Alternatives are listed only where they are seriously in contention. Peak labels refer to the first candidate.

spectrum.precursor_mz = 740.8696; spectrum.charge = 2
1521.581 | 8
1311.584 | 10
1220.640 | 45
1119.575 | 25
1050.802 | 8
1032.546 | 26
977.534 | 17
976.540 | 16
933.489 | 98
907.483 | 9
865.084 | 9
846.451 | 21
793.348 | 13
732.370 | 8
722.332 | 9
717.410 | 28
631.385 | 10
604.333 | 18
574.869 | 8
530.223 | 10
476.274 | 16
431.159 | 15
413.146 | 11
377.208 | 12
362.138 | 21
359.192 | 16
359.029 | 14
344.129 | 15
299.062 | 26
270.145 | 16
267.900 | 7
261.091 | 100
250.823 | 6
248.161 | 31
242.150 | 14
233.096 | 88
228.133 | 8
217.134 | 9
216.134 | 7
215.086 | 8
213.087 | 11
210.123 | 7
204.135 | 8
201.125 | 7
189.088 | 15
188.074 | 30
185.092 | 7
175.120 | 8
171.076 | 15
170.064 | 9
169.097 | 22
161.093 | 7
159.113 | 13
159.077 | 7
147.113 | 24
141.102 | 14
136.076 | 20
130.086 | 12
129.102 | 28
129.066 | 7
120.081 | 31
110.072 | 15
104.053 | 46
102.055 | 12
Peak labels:
| m/z | ion |
|---|---|
| 102.055 | immonium E |
| 104.053 | immonium M |
| 129.102 | y1-H2O |
| 130.086 | y1-NH3 |
| 147.113 | y1 |
| 161.093 | int(TS-CO) |
| 171.076 | int(TS-H2O) |
| 189.088 | int(TS) |
| 228.133 | int(QV) |
| 233.096 | a2 |
| 242.150 | int(IQ) |
| 248.161 | y2 |
| 261.091 | b2 |
| 344.129 | b3-H2O |
| 359.192 | y3-H2O |
| 362.138 | b3 |
| 377.208 | y3 |
| 431.159 | b4-H2O |
| 476.274 | y4 |
| 530.223 | b5-H2O |
| 604.333 | y5 |
| 717.410 | y6 |
| 846.451 | y7 |
| 933.489 | y8 |
| 1032.546 | y9 |
| 1119.575 | y10 |
| 1220.640 | y11 |
Peptide candidates: {"METSVSEIQVETK": 0.99}
Modified residues: none
Elemental formula: C61H105N15O25S
Theoretical neutral mass: 1479.7127 Da
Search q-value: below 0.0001
Taxon: Mus musculus
Neutral mass: 1479.725 Da
Residues whose order the peaks leave open: M1-E2

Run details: The sample was obtained from Mus musculus. The protease here was trypsin. Setup: Q Exactive, HCD.